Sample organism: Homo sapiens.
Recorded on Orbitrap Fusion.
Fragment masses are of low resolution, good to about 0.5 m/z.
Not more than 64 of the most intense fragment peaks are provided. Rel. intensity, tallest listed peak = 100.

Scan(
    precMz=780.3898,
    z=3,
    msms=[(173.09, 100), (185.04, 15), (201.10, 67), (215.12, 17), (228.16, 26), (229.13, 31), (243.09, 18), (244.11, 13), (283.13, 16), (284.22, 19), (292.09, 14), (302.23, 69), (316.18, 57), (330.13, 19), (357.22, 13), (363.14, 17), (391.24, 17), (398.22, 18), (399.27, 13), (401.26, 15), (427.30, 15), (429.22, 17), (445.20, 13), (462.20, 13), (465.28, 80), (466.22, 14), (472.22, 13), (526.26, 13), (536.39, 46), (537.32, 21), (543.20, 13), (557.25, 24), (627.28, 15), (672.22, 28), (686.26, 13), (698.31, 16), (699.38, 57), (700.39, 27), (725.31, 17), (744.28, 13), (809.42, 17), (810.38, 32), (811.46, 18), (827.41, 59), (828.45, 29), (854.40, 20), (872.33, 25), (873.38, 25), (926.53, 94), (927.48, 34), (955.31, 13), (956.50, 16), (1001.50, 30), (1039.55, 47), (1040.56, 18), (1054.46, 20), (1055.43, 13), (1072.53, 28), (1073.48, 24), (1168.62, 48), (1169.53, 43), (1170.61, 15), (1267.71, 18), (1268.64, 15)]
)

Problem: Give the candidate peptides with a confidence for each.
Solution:
- TVDLQDAEEAVELVQYAYFK[+8.0142]	99%

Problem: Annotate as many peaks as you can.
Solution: 302.23 y2, 465.28 y3, 536.39 y4, 699.38 y5, 827.41 y6, 926.53 y7, 1039.55 y8, 1168.62 y9, 1267.71 y10, 201.10 b2, 316.18 b3, 429.22 b4, 557.25 b5, 672.22 b6, 872.33 b8, 1001.50 b9, 1072.53 b10, 284.22 y2-H2O, 809.42 y6-H2O, 810.38 y6-NH3, 854.40 b8-H2O, 1054.46 b10-H2O, 698.31 b13-H2O++, 173.09 a2, 401.26 a4, 725.31 b7-H2O or y12-H2O++, 466.22 y3 isotope, 537.32 y4 isotope, 700.39 y5 isotope, 811.46 y6-NH3 isotope, 828.45 y6 isotope, 927.48 y7 isotope, 1040.56 y8 isotope, 1055.43 b10-H2O isotope, 1073.48 b10 isotope, 1169.53 y9 isotope, 1268.64 y10 isotope